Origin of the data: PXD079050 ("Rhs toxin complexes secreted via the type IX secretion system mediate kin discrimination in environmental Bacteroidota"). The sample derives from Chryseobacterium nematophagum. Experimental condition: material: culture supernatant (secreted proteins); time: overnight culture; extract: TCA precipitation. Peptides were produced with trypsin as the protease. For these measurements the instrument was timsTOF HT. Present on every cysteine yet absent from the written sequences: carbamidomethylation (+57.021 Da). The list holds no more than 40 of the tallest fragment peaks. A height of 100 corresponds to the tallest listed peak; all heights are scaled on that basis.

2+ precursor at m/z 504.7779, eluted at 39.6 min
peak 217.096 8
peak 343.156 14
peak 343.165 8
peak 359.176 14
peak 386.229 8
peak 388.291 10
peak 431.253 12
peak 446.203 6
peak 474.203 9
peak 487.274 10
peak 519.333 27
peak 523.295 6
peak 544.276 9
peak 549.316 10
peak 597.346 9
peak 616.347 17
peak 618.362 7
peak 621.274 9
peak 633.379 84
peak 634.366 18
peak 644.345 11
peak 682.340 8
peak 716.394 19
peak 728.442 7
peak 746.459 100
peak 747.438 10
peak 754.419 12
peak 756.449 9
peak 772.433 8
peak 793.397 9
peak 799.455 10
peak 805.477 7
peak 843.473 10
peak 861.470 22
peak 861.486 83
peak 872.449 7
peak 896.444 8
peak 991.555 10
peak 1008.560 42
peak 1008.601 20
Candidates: {"FDINMIKK": 0.99}
PTMs: none; Calculated mass: 1007.5474 Da; Observed mass: 1007.541 Da; Residues the ladder does not order: I6-K8
Assigned peaks:
internal-DIN 343.17
internal-INM 359.18
y3 388.29
y7(2+) 431.25
internal-DINM 474.20
internal-NMIK 487.27
y4 519.33
y5-17 616.35
b5 621.27
y5 633.38
y6 746.46
y7-18 843.47
y7 861.49
parent 1008.56